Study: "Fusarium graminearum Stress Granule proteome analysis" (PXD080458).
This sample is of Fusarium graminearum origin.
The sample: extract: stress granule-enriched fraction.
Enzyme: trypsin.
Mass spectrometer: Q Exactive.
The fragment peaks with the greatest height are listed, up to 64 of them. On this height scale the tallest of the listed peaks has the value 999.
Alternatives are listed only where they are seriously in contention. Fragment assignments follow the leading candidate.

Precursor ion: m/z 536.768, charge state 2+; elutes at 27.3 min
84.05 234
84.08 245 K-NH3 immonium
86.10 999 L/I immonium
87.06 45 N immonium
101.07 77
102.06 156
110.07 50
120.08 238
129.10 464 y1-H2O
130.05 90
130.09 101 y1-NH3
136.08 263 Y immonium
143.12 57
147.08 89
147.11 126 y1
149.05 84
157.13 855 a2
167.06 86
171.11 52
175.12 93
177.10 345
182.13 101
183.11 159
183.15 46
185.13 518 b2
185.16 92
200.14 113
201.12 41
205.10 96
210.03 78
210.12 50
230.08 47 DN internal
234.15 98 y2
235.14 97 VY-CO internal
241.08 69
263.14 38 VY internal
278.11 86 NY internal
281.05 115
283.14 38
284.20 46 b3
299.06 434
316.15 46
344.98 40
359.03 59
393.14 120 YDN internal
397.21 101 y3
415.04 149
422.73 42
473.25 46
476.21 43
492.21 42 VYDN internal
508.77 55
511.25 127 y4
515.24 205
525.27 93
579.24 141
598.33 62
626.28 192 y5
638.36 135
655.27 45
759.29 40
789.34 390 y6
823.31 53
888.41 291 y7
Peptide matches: {"ALVYDNYSK": 0.99}
Modified residues: none
Molecular formula: C49H73N11O16
Calculated mass: 1071.5237 Da
Explained intensity: 55%
Protein's organism: Gibberella zeae
Measured neutral mass: 1071.521 Da
Order taken from the database: A1-L2